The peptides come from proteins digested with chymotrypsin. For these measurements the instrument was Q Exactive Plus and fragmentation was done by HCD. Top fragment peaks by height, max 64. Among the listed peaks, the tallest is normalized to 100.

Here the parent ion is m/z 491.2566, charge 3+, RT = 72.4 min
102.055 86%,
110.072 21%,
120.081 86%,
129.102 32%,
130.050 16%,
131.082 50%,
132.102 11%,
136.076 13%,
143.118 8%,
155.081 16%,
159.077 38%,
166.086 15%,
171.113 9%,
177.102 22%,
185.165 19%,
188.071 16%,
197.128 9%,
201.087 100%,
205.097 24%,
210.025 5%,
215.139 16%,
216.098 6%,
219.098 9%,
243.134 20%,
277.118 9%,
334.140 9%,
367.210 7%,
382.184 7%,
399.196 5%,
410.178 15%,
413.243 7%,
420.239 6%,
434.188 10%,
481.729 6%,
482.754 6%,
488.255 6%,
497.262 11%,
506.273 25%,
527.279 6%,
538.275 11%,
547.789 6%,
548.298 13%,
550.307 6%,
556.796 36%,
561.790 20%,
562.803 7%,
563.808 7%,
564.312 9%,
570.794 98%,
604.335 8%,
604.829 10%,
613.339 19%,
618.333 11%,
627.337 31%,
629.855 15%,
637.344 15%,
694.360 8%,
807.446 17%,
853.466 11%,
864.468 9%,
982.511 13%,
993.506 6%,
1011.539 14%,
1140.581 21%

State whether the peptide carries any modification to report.
None to report.

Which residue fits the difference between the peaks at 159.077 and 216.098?
Here the gap is 57.021, a match for glycine (G) with its residue mass of 57.021.

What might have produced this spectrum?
{"SAGGHKVGLGFELEA": "secure"}

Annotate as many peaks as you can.
y2 +EA 219.10 | b2 +SA 159.08 | b3 +G 216.10 | b5 +GH 410.18 | b6 +K 538.28 | b7 +V 637.34 | b8 +G 694.36 | b9 +L 807.45 | b10 +G 864.47 | b11 +F 1011.54 | b11(2+) 506.27 | b12 +E 1140.58 | b12(2+) 570.79 | b13(2+) +L 627.34 | y2-H2O 201.09 | b11-H2O(2+) 497.26 | b12-H2O(2+) 561.79 | b13-H2O(2+) 618.33 | a2 131.08 | a5 382.18 | internal GL-CO 143.12 | internal GL 171.11 | internal GF-CO 177.10 | internal GF 205.10 | internal EL-CO 215.14 | internal EL 243.13 | internal FE 277.12 | internal GFE 334.14 | imm E 102.06 | imm H 110.07 | imm F 120.08

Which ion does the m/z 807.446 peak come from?
The m/z 807.446 peak is b9, meaning the first 9 residues (SAGGHKVGL), charge 1+.

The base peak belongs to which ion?
The peak at m/z 201.087 is assigned to y2-H2O, which represents the last 2 residues (EA), charge 1+ after loss of water.